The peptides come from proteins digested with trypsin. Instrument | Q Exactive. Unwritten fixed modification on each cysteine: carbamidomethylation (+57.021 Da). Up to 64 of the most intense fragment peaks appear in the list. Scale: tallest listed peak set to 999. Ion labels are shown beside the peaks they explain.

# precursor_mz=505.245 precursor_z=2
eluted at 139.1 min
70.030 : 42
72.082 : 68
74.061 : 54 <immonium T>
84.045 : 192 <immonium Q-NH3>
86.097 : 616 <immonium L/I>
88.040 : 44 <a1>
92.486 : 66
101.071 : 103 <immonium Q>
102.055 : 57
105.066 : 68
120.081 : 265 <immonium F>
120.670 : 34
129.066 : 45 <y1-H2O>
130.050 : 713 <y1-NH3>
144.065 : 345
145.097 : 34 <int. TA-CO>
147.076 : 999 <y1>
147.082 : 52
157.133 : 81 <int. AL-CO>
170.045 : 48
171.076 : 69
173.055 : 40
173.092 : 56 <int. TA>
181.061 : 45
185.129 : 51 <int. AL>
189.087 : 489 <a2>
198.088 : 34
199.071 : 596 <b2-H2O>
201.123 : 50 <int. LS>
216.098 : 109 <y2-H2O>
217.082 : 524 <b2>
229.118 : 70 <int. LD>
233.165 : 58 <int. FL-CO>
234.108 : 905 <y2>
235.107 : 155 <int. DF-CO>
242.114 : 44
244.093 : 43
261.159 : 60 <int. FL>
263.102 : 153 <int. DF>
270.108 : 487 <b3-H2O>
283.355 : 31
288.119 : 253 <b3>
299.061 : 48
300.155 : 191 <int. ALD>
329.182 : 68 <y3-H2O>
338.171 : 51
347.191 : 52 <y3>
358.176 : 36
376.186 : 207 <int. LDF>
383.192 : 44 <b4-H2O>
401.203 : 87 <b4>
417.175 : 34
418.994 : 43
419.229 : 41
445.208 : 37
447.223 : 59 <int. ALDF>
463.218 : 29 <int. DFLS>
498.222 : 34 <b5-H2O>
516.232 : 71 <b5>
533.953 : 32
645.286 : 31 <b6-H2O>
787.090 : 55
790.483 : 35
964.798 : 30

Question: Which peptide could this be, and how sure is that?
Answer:
1. DTALDFLSQ 99%

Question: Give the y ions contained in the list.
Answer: y1, y2 and y3.

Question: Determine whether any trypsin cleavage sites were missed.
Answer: None present.